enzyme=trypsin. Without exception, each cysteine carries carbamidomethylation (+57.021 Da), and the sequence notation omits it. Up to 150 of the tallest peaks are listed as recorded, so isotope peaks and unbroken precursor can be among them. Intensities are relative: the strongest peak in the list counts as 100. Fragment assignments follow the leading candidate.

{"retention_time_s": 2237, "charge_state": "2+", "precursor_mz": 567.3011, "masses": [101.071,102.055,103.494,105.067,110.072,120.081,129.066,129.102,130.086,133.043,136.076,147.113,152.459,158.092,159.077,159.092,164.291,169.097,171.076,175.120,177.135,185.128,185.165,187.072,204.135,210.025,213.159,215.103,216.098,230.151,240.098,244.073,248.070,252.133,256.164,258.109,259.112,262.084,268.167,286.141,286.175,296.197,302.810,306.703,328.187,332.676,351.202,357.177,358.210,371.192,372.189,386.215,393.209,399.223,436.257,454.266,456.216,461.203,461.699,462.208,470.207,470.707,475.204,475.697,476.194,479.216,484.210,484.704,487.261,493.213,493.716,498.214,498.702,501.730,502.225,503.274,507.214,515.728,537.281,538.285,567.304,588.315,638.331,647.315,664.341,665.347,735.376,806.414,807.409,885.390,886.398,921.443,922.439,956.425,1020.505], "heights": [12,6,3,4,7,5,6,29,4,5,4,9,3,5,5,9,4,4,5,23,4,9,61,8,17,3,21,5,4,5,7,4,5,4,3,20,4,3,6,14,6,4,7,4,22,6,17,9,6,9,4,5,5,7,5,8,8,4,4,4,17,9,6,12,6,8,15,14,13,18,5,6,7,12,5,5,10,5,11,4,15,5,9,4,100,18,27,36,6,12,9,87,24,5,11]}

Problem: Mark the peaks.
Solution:
y(1) 175.120
y(6) 664.341
y(6)++ 332.676
y(7) 735.376
y(8) 806.414
y(9) 921.443
y(10) 1020.505
b(2) 213.159
b(3) 328.187
b(4) 399.223
y(1)-NH3 158.092
y(6)-NH3 647.315
a(2) 185.165
parent++ 567.304
internal SA 159.077
internal AP 169.097
internal DA 187.072
internal VD 215.103
internal DAA 258.109
internal VDA 286.141
internal VDAA 357.177
imm F 120.081
internal DAA isotope 259.112
y(6) isotope 665.347
y(9) isotope 922.439

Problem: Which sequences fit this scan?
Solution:
* IVDAAPSASFR (confidence 0.99)